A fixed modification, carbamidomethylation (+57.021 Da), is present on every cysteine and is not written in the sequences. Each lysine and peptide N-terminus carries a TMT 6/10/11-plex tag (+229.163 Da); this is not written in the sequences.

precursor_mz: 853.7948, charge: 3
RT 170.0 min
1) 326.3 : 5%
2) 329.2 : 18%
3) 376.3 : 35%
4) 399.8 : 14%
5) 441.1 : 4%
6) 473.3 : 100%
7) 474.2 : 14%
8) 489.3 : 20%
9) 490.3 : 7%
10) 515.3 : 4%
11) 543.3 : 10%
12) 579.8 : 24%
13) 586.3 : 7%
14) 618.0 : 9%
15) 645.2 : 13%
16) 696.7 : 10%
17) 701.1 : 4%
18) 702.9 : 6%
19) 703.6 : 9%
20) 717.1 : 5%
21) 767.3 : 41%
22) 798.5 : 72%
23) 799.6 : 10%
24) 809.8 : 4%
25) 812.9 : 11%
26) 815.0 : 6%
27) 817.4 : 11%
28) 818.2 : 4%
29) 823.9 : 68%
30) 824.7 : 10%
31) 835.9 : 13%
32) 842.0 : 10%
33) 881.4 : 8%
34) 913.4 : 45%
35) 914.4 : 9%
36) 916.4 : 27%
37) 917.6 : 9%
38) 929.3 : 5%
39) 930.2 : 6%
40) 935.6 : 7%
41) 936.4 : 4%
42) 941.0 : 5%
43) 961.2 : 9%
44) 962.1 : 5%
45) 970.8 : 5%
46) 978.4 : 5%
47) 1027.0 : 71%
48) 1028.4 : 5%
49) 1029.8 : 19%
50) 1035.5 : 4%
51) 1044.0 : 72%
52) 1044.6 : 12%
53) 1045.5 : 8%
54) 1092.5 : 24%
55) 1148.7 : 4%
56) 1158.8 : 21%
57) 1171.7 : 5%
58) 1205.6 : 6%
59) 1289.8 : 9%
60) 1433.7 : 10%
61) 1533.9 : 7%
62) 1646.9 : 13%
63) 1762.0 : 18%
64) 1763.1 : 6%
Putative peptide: VPYDIVLEMDEIN[Deamidated]PDLPK (very strong)
Mods: deamidation on N13 | Elemental formula: C111[13C]8H189N21[15N]2O36S | Precursor mass error: +1.2 ppm | Intensity explained: 70% | Cleavages seen: 14 of 17 | Source protein: NAD(P) transhydrogenase, mitochondrial (PAPYR_8461, B0F474) | Protein positions: 399-416 | Protein's organism: Paratrimastix pyriformis | Residues whose order the peaks leave open: P2-I5
Peaks accounted for: b1 at 329.2 | y1 at 376.3 | y5++ at 399.8 | y2 at 473.3 | y2 iso1 at 474.2 | b8++ at 579.8 | y3 at 586.3 | b9++ at 645.2 | b10++ at 702.9 | b11++ at 767.3 | y5 at 798.5 | y5 iso1 at 799.6 | b12-H2O++ at 815.0 | b5 at 817.4 | b5 iso1 at 818.2 | b12++ at 823.9 | b13++ at 881.4 | y6 at 913.4 | y6 iso1 at 914.4 | b6 at 916.4 | b14++ at 930.2 | b15-H2O++ at 978.4 | b7 at 1029.8 | b16++ at 1044.0 | b17++ at 1092.5 | b8 at 1158.8 | b9 at 1289.8 | b11 at 1533.9 | b12 at 1646.9 | b13 at 1762.0 | b13 iso1 at 1763.1

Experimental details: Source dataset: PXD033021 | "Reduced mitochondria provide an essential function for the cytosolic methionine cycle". The sample material stems from Paratrimastix pyriformis. Experimental condition: material: cells; tmt channels: differential centrifugation subcellular fractions (LOPIT). The proteins were cleaved with trypsin. Spectra were acquired by CID fragmentation; the instrument was Orbitrap Fusion. Fragment tolerance: 0.5 m/z.